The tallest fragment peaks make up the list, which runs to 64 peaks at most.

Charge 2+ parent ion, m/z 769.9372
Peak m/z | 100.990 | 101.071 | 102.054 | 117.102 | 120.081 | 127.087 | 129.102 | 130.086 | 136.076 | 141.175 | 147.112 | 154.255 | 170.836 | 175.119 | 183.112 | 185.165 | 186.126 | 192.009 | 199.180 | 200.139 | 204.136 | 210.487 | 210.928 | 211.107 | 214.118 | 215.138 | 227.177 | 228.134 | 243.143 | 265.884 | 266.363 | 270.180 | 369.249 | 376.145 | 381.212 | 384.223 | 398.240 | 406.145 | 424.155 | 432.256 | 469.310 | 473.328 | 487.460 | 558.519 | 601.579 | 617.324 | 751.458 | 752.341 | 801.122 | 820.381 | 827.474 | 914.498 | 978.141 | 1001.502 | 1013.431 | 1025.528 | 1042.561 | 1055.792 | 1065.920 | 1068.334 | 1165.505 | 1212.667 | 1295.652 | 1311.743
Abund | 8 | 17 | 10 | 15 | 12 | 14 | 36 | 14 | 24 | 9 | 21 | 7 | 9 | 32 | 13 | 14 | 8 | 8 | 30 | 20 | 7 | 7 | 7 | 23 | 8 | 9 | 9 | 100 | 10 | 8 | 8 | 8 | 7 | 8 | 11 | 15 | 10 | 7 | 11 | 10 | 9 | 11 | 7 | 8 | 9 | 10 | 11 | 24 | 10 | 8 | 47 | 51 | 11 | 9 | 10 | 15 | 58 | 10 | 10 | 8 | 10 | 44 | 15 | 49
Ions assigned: 175.119 y1 +R; 432.256 y4 +SAV; 827.474 y8; 914.498 y9 +S; 1042.561 y10 +Q; 1212.667 y12 +GI; 1311.743 y13 +V; 228.134 b2 +VQ; 384.223 b4 +VG; 1025.528 y10-NH3; 211.107 b2-NH3; 200.139 a2; 270.180 internal-VGI; 398.240 internal-QVGI; 101.071 imm. Q
Likeliest peptide: VQVGIQSPQGISAVR
Estimated probability: 99%
Other candidates: none found
PTMs: none
Chemical formula: C66H115N21O21
Monoisotopic mass: 1537.8576 Da
Error: +1.4 ppm
Bond coverage: 8 of 14
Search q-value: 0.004
Residues the ladder does not order: V1-Q2, P8-I11, S12-V14

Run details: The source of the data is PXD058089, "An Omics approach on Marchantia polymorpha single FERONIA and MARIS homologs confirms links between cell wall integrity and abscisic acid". The sample derives from Marchantia polymorpha. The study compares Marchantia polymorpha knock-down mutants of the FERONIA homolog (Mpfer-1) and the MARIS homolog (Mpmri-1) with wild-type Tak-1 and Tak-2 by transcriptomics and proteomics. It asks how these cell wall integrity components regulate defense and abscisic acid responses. Sample details: run type: fraction series; material: thallus with rhizoids; pooled conditions: Tak-1, Tak-2, Mpfer-1, Mpmri-1; extract: strong cation exchange fractionation; fraction: SCX fraction 5. The peptides result from digestion with trypsin. Acquisition: HCD on Q Exactive Plus.